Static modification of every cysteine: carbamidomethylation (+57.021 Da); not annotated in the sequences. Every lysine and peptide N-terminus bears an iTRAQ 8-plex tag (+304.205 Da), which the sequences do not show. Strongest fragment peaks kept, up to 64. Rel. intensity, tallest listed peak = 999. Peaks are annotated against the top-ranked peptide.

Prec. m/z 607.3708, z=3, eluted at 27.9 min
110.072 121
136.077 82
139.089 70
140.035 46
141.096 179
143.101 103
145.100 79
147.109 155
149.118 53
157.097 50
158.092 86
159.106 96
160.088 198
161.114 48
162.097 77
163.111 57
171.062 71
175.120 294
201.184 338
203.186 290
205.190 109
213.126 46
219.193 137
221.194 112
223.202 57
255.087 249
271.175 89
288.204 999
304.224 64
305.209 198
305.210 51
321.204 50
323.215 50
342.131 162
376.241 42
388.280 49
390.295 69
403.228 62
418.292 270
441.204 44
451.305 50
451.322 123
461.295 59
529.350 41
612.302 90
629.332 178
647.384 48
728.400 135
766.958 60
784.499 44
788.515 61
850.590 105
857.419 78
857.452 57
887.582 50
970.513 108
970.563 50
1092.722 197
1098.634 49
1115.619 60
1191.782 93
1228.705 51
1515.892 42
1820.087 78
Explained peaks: 158.092: y1-17; 175.120: y1; 271.175: y2-17; 288.204: y2; 305.210: intact tag; 342.131: int PED; 390.295: a1; 403.228: y3; 418.292: b1; 612.302: y5-17; 629.332: y5; 728.400: y6; 766.958: b8^2+; 850.590: b2; 857.452: y7; 970.513: y8; 1092.722: b4; 1191.782: b5; 1515.892: b8-17
Proposed peptide: IKLEVPEDLR
Match confidence: high, 99%
Molecular formula: C68[13C]14H142N20[15N]2O23; Theoretical neutral mass: 1819.1029 Da; Error: -6.7 ppm; Backbone bonds with an ion: 8 of 9; Protein match: Fragile X messenger ribonucleoprotein 1 (Fmr1, P35922); Organism: Mus musculus; Measured neutral mass: 1819.091 Da; Stretches of unproven order: P6-E7

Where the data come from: Derived from Mus musculus. The sample: material: cultured fibroblast cells; time: 24 h treatment; medium: DMEM with 10% fetal bovine serum; mixed in run: normal NIH-3T3 and Ras-transformed NIH-3T3 cells treated with vehicle (DMSO), geldanamycin, PU-H71 or pochoxime A. Digestion was done with trypsin. Data were collected on TripleTOF 5600.